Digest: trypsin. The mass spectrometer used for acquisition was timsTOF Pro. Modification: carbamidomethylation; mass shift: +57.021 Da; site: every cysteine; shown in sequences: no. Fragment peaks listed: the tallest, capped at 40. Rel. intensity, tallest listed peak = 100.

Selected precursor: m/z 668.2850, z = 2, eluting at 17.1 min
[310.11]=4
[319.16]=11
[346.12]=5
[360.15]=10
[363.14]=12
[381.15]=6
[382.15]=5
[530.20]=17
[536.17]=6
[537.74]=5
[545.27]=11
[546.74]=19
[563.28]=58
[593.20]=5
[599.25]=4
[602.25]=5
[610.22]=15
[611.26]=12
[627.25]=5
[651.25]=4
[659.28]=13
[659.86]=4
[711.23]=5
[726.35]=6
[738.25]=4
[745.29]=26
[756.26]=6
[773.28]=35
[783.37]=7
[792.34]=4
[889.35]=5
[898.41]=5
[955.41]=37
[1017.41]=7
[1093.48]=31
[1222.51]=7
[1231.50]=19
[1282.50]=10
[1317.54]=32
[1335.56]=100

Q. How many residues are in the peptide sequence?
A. A total of 12 residues.

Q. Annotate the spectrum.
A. 310.11 -> HGD internal, 319.16 -> y3, 360.15 -> PFD internal, 363.14 -> b3-H2O, 381.15 -> b3, 536.17 -> b5-NH3, 537.74 -> y10-H2O^2, 545.27 -> y5-H2O, 546.74 -> y10^2, 563.28 -> y5, 593.20 -> b6-NH3, 602.25 -> y11-H2O^2, 610.22 -> b6, 611.26 -> y11^2, 659.28 -> parent-H2O^2, 726.35 -> y6, 745.29 -> a7, 756.26 -> b7-NH3, 773.28 -> b7, 783.37 -> y7, 955.41 -> y9, 1017.41 -> b9, 1335.56 -> parent

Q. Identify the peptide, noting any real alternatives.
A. NEHGDGYPFDGK [99%]

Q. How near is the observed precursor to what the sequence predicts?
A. Compared with the calculated m/z (668.2836), the error amounts to +2.0 ppm.

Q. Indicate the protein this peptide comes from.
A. 72 kDa type IV collagenase (LOC113051472, A0A6P6KFZ3, Carassius auratus), residues 176 to 187 (shared; other genes: 55).

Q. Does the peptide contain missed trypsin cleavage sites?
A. Missed cleavages: none.